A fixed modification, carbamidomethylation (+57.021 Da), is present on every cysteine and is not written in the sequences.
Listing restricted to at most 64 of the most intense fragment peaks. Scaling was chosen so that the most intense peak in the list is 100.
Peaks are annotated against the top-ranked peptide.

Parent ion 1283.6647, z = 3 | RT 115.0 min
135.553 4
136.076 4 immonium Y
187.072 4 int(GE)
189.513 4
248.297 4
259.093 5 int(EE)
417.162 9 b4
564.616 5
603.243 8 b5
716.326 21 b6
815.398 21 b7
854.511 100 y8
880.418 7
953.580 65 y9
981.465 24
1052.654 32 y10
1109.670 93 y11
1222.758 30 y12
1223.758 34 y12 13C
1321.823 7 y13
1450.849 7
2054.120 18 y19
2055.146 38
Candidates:
1. TGEEWLVTVQDTEAHVPDVYEEVLGVVPITTLGPR [probable]
PTMs: none | Molecular formula: C173H270N42O57 | Calculated monoisotopic mass: 3847.9520 Da | Matched intensity: 83% | Cleavages seen: 11 of 34 | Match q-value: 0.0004 | Residues whose order the peaks leave open: T1-E4, T8-V16, P17-E22, P28-R35

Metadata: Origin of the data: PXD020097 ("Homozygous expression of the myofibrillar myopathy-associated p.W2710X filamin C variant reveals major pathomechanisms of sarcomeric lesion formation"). The sample was obtained from Mus musculus. Laser microdissection of type I and II soleus fiber sarcoplasm; formic acid lysis, reduction/alkylation, tryptic digestion; ~200 ng peptides on UltiMate 3000 nano LC coupled to Q Exactive, label-free DDA; Mascot search, spectral counting. Conditions of this sample: material: soleus muscle fiber sarcoplasm, laser-microdissected; extract: tryptic digest. Enzyme: trypsin. The instrument was Q Exactive.